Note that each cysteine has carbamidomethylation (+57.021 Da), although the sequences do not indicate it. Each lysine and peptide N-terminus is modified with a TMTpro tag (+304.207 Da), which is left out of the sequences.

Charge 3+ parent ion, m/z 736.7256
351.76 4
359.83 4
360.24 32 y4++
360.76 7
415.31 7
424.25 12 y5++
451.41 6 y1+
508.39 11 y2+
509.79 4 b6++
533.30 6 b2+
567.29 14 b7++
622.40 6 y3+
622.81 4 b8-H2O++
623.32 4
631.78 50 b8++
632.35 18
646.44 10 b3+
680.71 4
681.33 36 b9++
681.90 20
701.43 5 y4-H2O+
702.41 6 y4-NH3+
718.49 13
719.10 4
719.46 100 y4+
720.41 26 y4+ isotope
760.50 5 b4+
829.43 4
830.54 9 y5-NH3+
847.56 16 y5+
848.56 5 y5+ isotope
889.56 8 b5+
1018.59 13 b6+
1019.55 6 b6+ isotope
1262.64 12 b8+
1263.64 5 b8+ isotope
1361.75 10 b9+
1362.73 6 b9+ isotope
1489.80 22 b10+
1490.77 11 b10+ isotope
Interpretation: EVLNEEDEVQPNGK - very strong, 99%
Chemical formula: C82[13C]14H156N20[15N]4O34; Mass error: -0.8 ppm; Matched intensity: 84%; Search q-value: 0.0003; Source protein: Fatty acid CoA ligase Acsl3 (ACSL3, O95573); Organism: Homo sapiens; Order not fixed by the main ion series: E1-V2

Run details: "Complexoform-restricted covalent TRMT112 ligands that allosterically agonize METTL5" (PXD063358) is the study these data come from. Organism of origin: Homo sapiens. Proteins were cut into peptides with trypsin. Acquired with CID fragmentation. Fragment m/z values are accurate only to about 0.5.